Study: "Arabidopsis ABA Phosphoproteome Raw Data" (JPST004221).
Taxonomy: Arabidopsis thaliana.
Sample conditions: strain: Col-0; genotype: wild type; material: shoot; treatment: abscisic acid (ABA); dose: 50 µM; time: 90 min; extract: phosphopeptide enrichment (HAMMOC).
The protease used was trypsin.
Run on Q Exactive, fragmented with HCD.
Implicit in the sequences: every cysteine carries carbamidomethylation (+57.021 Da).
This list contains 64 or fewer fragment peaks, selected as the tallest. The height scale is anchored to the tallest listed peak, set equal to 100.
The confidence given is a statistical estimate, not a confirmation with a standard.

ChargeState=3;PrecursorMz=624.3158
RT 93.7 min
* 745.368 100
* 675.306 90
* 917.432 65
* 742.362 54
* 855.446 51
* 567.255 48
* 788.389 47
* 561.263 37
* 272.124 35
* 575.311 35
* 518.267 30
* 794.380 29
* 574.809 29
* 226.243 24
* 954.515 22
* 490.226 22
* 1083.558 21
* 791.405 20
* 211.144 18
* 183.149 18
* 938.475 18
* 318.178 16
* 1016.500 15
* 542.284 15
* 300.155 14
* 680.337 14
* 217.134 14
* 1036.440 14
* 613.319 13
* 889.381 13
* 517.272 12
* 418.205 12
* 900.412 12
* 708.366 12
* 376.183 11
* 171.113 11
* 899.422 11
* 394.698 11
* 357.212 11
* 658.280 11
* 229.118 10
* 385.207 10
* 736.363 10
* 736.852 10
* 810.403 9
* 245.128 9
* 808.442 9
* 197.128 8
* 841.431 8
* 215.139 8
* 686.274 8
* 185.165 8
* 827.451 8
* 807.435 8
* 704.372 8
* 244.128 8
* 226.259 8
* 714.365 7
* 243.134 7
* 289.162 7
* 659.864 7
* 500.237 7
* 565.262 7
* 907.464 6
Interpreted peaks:
m/z 171.113: b2
m/z 215.139: internal-EL-CO
m/z 229.118: internal-VE
m/z 243.134: internal-EL
m/z 244.128: y2-H2O
m/z 300.155: b3
m/z 376.183: y3
m/z 394.698: y7 2+
m/z 490.226: y4
m/z 500.237: y9-NH3 2+
m/z 542.284: b5
m/z 561.263: y5
m/z 613.319: b6
m/z 658.280: y6-NH3
m/z 675.306: y6
m/z 714.365: a7
m/z 742.362: b7
m/z 788.389: y7
m/z 827.451: a8
m/z 855.446: b8
m/z 899.422: y8-H2O
m/z 900.412: y8-NH3
m/z 917.432: y8
m/z 954.515: b9
m/z 1016.500: y9
m/z 1083.558: b10
Candidates, best first:
1) LGELEAELVEINANNDK: highly likely
Formula: C79H131N21O31
Calculated monoisotopic mass: 1869.9320 Da
Error: -3.4 ppm
Explained intensity: 47%
Cleavages seen: 12 of 16
Order taken from the database: L1-G2, L4-E5, N15-K17